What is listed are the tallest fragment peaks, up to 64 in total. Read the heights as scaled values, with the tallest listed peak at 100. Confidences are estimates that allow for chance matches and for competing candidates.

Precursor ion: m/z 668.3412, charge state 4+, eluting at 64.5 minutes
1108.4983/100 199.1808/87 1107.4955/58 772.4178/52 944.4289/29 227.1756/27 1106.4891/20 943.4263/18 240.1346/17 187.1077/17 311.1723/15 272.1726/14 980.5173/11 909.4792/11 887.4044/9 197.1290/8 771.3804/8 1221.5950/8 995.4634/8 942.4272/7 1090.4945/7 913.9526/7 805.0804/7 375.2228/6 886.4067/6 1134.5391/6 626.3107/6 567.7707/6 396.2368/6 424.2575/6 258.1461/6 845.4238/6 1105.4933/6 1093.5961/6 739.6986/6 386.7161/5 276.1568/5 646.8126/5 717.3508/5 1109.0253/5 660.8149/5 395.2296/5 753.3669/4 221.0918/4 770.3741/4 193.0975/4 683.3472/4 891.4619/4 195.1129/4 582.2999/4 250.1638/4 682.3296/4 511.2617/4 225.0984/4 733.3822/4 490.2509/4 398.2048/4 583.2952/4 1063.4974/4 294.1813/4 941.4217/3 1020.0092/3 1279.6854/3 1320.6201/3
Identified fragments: {"276.1568": "y2 +EK", "375.2228": "y3 +V", "490.2509": "y4 +D", "772.4178": "y6 +PK[+57.0215]", "386.7161": "y6 2+", "909.4792": "y7 +H", "980.5173": "y8 +A", "1093.5961": "y9 +L", "1279.6854": "y10 +W", "733.3822": "y12 2+ +DA", "845.4238": "y14 2+ +SH", "913.9526": "y15 2+ +H", "995.4634": "y16 2+ +Y", "1109.0253": "y18 2+ +NL", "739.6986": "y18 3+", "805.0804": "y20 3+ +PV", "187.1077": "b2 +VS", "258.1461": "b3 +A", "1320.6201": "b12", "660.8149": "b12 2+", "891.4619": "y7-H2O", "240.1346": "b3-H2O", "311.1723": "int(PVN)", "398.2048": "int(PK[+57.0215]D)", "424.2575": "int(PVNL)", "626.3107": "int(PK[+57.0215]DVE)"}
Best hit: VSAPVNLYHSHDAWLAHPK[+57.0215]DVEK
Estimated confidence: moderate, 70%
Other contenders: none
Observed mass: 2669.336 Da

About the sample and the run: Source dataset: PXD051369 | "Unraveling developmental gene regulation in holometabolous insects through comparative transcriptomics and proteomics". Material from Bombyx mori was analysed. Experimental condition: material: whole animal; time: egg, freshly laid (white); stage: egg. enzyme=trypsin. Instrument and fragmentation method: Orbitrap Exploris 480, HCD.